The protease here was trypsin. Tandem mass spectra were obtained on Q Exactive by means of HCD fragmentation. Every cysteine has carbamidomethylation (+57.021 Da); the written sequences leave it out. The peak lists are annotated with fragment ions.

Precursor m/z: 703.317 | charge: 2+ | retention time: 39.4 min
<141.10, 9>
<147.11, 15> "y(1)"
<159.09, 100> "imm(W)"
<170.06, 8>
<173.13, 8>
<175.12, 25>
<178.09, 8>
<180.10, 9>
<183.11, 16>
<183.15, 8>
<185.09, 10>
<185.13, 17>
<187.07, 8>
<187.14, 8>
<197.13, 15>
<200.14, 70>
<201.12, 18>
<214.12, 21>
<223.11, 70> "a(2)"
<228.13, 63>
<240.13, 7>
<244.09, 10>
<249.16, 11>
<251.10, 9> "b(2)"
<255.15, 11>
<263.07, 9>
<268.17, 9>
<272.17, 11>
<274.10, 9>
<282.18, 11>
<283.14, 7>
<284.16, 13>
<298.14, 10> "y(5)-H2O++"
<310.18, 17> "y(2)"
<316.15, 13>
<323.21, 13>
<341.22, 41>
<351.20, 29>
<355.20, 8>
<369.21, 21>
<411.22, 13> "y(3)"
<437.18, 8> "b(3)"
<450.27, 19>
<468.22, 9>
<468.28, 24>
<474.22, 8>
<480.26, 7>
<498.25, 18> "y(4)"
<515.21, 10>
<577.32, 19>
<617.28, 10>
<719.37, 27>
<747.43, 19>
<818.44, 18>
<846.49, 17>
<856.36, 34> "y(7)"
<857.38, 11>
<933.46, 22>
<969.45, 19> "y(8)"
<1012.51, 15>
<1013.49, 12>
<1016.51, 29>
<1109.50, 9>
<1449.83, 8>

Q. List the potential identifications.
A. SYWINEDSTYK (0.99)

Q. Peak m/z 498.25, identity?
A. The peak at m/z 498.25 is assigned to y(4), which represents the last 4 residues (STYK), charge 1+.